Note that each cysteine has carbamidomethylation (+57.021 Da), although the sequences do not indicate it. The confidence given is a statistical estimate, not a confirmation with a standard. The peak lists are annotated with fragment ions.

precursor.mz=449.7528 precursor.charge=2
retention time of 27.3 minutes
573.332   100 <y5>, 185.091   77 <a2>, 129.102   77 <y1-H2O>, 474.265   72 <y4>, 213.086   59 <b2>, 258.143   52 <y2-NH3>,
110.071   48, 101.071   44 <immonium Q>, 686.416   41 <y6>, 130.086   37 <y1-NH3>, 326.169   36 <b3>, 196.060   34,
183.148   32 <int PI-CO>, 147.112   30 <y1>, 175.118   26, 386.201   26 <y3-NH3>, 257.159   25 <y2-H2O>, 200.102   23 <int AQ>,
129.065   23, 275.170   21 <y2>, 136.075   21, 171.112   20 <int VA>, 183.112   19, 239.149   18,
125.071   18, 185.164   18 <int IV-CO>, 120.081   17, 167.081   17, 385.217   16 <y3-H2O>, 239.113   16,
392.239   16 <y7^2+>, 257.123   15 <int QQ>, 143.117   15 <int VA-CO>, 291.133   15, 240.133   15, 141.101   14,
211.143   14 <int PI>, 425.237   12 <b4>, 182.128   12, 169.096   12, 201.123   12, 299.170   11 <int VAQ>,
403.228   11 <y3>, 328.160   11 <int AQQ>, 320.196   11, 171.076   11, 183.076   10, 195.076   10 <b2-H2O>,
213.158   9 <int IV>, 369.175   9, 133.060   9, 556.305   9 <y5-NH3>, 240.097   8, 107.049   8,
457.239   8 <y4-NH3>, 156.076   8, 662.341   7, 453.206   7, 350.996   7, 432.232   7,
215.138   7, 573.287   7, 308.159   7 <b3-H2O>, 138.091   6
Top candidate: DPIVAQQK (almost certain, 99%)
Precursor mass error: -1.0 ppm; Matched intensity: 68%; Cleavages seen: 7 of 7; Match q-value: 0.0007; Source protein: U5 small nuclear ribonucleoprotein 200 kDa helicase (Bma-snrp-200, A0A0H5S2Y0); Position in protein: 285-292; Taxon: Brugia malayi; Neutral mass: 897.491 Da

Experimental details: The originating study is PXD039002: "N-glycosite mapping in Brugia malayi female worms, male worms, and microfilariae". The analysed material came from Brugia malayi. Sample details: material: microfilariae; time: microfilariae; treatment: PNGase F deglycosylation in 18O water; extract: total tryptic peptides (no enrichment). Protein cleavage by trypsin. Acquisition: HCD on Q Exactive.